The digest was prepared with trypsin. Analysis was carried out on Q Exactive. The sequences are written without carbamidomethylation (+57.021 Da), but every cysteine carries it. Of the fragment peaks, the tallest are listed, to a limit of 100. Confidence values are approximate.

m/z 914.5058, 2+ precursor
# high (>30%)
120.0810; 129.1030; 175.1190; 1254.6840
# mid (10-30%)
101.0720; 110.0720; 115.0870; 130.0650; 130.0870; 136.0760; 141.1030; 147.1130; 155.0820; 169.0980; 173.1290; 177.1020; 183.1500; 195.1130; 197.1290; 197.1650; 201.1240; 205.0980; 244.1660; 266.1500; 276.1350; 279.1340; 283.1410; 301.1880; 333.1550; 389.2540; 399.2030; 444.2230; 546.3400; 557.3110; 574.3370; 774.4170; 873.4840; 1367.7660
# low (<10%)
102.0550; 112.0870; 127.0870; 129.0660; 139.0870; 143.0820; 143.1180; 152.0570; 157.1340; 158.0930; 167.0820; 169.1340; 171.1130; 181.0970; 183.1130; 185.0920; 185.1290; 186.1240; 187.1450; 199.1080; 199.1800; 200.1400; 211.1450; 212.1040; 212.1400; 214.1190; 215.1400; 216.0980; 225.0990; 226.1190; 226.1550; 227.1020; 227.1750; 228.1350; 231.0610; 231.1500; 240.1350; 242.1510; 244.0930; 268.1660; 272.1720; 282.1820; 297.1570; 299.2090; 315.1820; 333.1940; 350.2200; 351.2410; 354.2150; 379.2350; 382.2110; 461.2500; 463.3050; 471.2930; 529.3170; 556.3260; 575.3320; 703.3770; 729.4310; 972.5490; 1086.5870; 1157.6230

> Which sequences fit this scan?
KGFQLPANVVAQADLTR
Confidence: confident, 98%

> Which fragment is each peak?
Q immonium 101.0720 | R-NH3 immonium 112.0870 | F immonium 120.0810 | y1-NH3 158.0930 | b2-NH3 169.0980 | y1 175.1190 | b2 186.1240 | int(LPA) 282.1820 | int(PAN) 283.1410 | b3-H2O 315.1820 | int(GFQ) 333.1550 | b3 333.1940 | int(PANV) 382.2110 | y3 389.2540 | b4-NH3 444.2230 | b4 461.2500 | a5 546.3400 | b5-H2O 556.3260 | b5-NH3 557.3110 | b5 574.3370 | y6 703.3770 | y7 774.4170 | y8 873.4840 | y9 972.5490 | y10 1086.5870 | y11 1157.6230 | y12 1254.6840 | y13 1367.7660

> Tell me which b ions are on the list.
b2, b3, b4 and b5.

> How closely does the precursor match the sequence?
Since the calculated m/z is 914.5074, the error works out to -1.8 ppm.

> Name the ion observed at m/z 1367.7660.
The signal at m/z 1367.7660 corresponds to y13, namely the last 13 residues (LPANVVAQADLTR), charge 1+.

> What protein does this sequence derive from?
60S ribosomal protein L4-A (NCU03757, Q1K7B7), residues 271 to 287.